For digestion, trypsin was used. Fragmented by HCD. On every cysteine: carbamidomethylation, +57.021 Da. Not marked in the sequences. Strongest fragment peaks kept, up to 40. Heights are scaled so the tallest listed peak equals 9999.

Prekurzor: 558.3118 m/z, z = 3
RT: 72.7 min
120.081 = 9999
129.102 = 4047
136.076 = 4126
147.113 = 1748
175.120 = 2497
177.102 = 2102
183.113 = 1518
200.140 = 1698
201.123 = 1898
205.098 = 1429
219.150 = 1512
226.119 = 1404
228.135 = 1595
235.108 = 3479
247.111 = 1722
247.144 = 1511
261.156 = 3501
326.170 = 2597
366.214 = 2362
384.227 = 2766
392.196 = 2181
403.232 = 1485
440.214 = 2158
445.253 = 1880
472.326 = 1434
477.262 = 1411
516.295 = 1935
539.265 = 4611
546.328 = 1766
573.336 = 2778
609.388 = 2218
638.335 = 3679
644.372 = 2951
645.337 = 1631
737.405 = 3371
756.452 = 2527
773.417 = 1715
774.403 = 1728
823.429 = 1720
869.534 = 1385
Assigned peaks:
120.081: immonium F
129.102: y1-H2O
147.113: y1
200.140: a2
219.150: internal-VF-CO
228.135: b2
247.144: internal-VF
261.156: y2
326.170: internal-PLD
366.214: b4-H2O
384.227: b4
392.196: y3
440.214: internal-PLDN
539.265: y4
638.335: y5
737.405: y6
823.429: b8
Candidate peptides:
  QVGVPLDNIVVFMNK (99%)
PTMs: none; Calculated mass: 1671.9018 Da; Mass error: +7.0 ppm; Share of listed intensity explained: 52%; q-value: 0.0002; Measured neutral mass: 1671.914 Da; Residues the ladder does not order: Q1-V2, G3-V4, P5-N8